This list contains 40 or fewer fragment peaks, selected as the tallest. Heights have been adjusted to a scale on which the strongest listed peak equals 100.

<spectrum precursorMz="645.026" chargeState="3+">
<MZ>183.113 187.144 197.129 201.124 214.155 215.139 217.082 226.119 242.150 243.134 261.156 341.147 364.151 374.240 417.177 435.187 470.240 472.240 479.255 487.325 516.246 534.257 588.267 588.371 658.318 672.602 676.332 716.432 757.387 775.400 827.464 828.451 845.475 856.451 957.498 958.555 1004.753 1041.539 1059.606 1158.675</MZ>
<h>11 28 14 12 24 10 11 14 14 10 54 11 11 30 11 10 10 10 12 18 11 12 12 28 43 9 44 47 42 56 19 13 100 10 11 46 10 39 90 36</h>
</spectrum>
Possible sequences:
- QISEFAVVTLEQTLINK 99%
Modifications: none | Calculated mass: 1932.0568 Da | Source protein: ARF guanine-nucleotide exchange factor 2 (GEA2, P39993) | Precursor neutral mass: 1932.056 Da | Stretches of unproven order: Q1-I2, S3-A6, N16-K17
Ion assignments:
- int(IS-H2O), 183.113
- int(TL-CO), 187.144
- int(TL-H2O), 197.129
- int(IS), 201.124
- a2, 214.155
- int(TL), 215.139
- int(SE), 217.082
- b2, 242.150
- int(LE), 243.134
- y2, 261.156
- int(SEF), 364.151
- y3, 374.240
- int(SEFA), 435.187
- int(TLEQ), 472.240
- y4, 487.325
- b5-NH3, 588.267
- y5, 588.371
- b6-H2O, 658.318
- b6, 676.332
- y6, 716.432
- b7-H2O, 757.387
- b7, 775.400
- y7-H2O, 827.464
- y7-NH3, 828.451
- y7, 845.475
- b8-H2O, 856.451
- b9-H2O, 957.498
- y8, 958.555
- y9, 1059.606
- y10, 1158.675

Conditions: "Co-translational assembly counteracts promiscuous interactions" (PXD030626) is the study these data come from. The origin of the sample is Saccharomyces cerevisiae. Sample details: material: affinity pull-down eluate. The digesting enzyme was trypsin. Instrument for these spectra: Orbitrap Fusion Lumos. Fragment m/z values are singly charged equivalents where a charge could be assigned, and as recorded otherwise.